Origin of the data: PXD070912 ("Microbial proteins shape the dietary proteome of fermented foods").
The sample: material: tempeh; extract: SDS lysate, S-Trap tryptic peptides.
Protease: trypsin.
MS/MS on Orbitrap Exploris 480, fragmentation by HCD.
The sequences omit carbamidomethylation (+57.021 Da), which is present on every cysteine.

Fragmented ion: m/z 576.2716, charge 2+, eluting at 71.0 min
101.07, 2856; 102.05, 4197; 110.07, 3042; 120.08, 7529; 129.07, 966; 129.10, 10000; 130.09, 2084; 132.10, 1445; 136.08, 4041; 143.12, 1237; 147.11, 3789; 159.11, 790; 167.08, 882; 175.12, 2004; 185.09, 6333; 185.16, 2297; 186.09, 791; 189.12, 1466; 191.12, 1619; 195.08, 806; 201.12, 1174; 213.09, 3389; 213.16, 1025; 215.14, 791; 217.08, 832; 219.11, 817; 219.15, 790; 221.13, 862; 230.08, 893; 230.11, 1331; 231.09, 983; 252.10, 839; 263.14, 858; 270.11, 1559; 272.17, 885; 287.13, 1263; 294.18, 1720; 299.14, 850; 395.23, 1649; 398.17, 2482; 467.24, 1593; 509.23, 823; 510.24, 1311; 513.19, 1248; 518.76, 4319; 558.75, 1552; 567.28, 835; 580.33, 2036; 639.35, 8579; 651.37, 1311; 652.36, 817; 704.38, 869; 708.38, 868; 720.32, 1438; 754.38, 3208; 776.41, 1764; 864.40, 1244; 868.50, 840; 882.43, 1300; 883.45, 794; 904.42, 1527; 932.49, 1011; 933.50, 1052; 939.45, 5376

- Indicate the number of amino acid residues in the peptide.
  10 residues.

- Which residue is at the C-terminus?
  K, that is, lysine.

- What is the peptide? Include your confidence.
  1. DPGQDPFTFK	confident, 99%

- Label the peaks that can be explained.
  129.10 = y1-H2O, 639.35 = y5, 120.08 = imm(F), 185.09 = a2, 939.45 = y8, 518.76 = y9++, 147.11 = y1, 213.09 = b2, 754.38 = y6, 101.07 = imm(Q), 398.17 = b4, 130.09 = y1-NH3, 294.18 = y2, 395.23 = y3, 270.11 = b3, 510.24 = y9-NH3++, 882.43 = y7, 513.19 = b5, 252.10 = b3-H2O, 195.08 = b2-H2O, 186.09 = int(GQ)

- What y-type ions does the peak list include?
  y1, y2, y3, y5, y6, y7, y8 and y9.

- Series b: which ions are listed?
  b2, b3, b4 and b5.

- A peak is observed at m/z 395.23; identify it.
  The peak at m/z 395.23 is the ion y3, which here means the last 3 residues (TFK), charge 1+.

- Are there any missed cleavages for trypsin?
  Zero.